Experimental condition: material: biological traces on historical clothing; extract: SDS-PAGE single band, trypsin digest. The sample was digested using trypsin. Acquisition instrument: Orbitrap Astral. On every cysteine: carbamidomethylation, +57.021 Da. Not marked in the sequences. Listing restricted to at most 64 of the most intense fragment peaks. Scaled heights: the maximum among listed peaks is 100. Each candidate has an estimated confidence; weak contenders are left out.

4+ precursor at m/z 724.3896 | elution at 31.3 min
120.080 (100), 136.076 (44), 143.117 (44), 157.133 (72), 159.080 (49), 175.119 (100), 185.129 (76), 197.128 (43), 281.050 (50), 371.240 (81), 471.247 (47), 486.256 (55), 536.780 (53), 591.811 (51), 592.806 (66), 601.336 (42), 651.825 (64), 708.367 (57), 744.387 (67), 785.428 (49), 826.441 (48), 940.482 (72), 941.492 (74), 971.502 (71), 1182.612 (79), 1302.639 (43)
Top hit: IADRIEQNLELLAITETWDNGKPVR
Estimated confidence: probable
Other possibilities: none
Modifications: none; Molecular formula: C127H208N36O41; Mass error: -0.2 ppm; Explained intensity: 68%; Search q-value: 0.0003; Measured neutral mass: 2893.529 Da; Residues whose order the peaks leave open: I1-A2, D3-Q7, L9-E10, L11-A13, T15-E16, D19-K22, P23-V24
Peak labels:
120.080 100 unknown
136.076 44 unknown
143.117 44 unknown
157.133 72 a2
159.080 49 unknown
175.119 100 y1
185.129 76 b2
197.128 43 int PV
281.050 50 unknown
371.240 81 y3
471.247 47 unknown
486.256 55 y8^2+
536.780 53 y9^2+
591.811 51 b10^2+
592.806 66 unknown
601.336 42 unknown
651.825 64 y11^2+
708.367 57 y12^2+
744.387 67 unknown
785.428 49 y7
826.441 48 b7
940.482 72 b8
941.492 74 b8 isotope
971.502 71 y8
1182.612 79 b10
1302.639 43 y11